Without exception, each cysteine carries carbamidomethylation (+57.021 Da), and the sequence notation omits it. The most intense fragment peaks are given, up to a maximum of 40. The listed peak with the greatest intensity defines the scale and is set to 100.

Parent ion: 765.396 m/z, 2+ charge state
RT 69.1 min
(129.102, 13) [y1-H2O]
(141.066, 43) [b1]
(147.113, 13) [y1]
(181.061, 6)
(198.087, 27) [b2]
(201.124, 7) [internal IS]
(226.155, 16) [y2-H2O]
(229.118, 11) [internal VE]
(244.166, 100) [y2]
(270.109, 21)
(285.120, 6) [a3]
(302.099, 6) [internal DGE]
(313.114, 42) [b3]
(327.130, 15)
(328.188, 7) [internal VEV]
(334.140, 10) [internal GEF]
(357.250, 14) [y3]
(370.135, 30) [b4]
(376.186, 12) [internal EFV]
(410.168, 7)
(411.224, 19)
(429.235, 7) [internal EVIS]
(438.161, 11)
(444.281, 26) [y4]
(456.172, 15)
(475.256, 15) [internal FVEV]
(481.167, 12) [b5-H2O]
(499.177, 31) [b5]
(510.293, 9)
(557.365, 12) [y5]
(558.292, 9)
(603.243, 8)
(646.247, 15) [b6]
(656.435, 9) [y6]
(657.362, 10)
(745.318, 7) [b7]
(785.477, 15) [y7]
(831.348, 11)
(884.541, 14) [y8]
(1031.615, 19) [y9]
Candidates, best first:
  [Carbamyl]-PGDGEFVEVISLPK [0.99]
Elemental formula: C69H108N16O23; Theoretical neutral mass: 1528.7773 Da; Share of listed intensity explained: 79%; Bonds covered: 13 of 13; From protein: ADP-sugar pyrophosphatase (NUDT5, Q9UKK9); Protein positions: 162-175; Taxon: Homo sapiens; Order not fixed by the main ion series: none

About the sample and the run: Material from Homo sapiens was analysed. Protease used: trypsin. Acquired with HCD fragmentation.